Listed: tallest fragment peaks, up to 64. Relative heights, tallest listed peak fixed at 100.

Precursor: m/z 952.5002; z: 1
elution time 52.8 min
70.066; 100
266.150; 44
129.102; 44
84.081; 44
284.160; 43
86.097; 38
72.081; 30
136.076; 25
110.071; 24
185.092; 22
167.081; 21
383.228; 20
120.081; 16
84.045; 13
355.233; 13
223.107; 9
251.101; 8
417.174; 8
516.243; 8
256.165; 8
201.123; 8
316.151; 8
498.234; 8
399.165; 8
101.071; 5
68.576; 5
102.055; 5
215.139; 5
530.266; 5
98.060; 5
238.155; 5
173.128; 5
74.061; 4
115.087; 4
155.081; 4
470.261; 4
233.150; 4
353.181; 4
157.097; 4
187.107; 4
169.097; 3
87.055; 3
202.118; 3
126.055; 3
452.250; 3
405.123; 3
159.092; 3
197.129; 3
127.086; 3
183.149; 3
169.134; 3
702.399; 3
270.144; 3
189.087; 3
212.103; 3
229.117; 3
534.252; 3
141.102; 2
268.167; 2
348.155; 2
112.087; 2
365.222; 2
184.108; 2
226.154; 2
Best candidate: SYPSVVSTL
Assignment confidence: firm
PTMs: none
Elemental formula: C43H69N9O15
Precursor error: +1.7 ppm
Matched intensity: 51%
Bond coverage: 4 of 8
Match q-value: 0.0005
Protein match: Multifunctional protein CAD (CAD, P27708)
Location: 228-236
Measured neutral mass: 951.493 Da
Residues whose order the peaks leave open: S1-Y2, S4-V5, V6-S7, T8-L9
Peaks accounted for:
imm P	70.066
int(PSV-H2O)	266.150
int(PSV)	284.160
imm L/I	86.097
imm V	72.081
imm Y	136.076
int(PSVV)	383.228
a2	223.107
b2	251.101
b4-H2O	417.174
b5-H2O	516.243
y2-H2O	215.139
imm T	74.061
int(PSVVS)	470.261
y2	233.150
y7	702.399
b5	534.252
b3	348.155

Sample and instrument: Origin (species): Homo sapiens. No protease was added before measurement. These spectra were measured on Q Exactive.